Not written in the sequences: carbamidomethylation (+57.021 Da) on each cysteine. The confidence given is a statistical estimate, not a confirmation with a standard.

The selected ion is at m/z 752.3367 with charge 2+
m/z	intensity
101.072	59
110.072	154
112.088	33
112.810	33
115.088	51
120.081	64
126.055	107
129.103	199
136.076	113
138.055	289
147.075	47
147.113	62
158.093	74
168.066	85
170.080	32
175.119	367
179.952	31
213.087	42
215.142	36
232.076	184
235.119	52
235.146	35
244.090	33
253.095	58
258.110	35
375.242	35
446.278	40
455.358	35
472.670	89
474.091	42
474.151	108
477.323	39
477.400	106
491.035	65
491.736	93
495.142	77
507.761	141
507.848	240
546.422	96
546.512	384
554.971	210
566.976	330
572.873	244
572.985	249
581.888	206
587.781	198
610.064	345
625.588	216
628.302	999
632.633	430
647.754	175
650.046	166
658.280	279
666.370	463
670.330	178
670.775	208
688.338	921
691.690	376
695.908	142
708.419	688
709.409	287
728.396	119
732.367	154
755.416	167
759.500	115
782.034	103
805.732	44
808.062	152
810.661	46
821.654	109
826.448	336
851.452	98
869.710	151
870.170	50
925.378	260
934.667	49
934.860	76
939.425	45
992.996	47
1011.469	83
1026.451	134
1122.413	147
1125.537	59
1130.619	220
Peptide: ACFNCGQPGHLSR (90%)
Calculated monoisotopic mass: 1502.6507 Da; Intensity explained: 11%; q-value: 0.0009; Protein's organism: Trypanosoma brucei; Neutral mass: 1502.659 Da; Residues the ladder does not order: A1-C2, N4-C5, G6-Q7, P8-H10, L11-S12
Peak labels: immonium Q 101.072, immonium H 110.072, immonium R-NH3 112.088, immonium F 120.081, y1-NH3 158.093, y1 175.119, b2 232.076, y3 375.242, y6 666.370, y8 851.452, y10 1125.537

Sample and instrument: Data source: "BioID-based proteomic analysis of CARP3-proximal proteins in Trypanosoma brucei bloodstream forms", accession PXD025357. This one is from Trypanosoma brucei. Conditions of this sample: material: cells; time: bloodstream form. The digest was prepared with trypsin. Note that the instrument was Q Exactive. Fragment m/z values are singly charged equivalents where a charge could be assigned, and as recorded otherwise.